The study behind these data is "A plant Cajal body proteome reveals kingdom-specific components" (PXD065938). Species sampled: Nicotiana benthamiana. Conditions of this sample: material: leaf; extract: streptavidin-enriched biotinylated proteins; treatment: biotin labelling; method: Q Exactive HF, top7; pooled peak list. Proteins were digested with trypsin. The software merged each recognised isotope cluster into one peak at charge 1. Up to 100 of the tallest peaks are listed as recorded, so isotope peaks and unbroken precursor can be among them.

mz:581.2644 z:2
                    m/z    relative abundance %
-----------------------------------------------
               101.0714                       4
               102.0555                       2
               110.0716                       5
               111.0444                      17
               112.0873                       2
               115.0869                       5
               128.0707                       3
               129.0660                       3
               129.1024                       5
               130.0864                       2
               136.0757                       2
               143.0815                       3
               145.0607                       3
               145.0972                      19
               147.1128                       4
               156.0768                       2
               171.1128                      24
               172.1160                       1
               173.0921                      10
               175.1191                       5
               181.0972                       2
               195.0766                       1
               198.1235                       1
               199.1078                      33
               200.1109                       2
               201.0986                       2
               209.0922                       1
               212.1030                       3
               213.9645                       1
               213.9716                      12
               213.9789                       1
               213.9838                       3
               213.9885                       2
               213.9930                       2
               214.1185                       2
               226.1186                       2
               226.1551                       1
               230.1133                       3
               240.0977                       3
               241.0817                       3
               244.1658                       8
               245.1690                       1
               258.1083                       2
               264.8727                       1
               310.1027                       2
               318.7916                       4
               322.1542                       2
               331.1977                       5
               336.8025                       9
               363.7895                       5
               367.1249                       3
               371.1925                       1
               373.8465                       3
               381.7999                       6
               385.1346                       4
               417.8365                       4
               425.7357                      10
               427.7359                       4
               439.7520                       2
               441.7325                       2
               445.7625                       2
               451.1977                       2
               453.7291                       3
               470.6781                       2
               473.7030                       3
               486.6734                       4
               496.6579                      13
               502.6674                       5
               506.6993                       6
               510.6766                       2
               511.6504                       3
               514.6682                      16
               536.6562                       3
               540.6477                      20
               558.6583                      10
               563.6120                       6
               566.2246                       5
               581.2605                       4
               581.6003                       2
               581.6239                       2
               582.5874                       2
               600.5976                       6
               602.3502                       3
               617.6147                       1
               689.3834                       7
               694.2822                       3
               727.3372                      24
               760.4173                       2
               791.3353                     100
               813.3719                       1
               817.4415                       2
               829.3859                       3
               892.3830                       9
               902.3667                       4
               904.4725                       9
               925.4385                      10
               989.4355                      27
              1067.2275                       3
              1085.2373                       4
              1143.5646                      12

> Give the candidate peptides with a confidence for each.
TAPTPQDEM[Oxidation]R, 99%

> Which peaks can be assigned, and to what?
imm. Q 101.0714; imm. E 102.0555; imm. R-NH3 112.0873; a2 145.0972; b2 173.0921; y1 175.1191; y2 322.1542; b4 371.1925; y3 451.1977; y4 566.2246; parent 2+ 581.2605; y5 694.2822; y6-CH4SO 727.3372; y6 791.3353; y7 892.3830; y8-CH4SO 925.4385; y8 989.4355

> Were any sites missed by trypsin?
No missed cleavages.

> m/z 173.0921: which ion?
m/z 173.0921: b2, the first 2 residues (TA), charge 1+.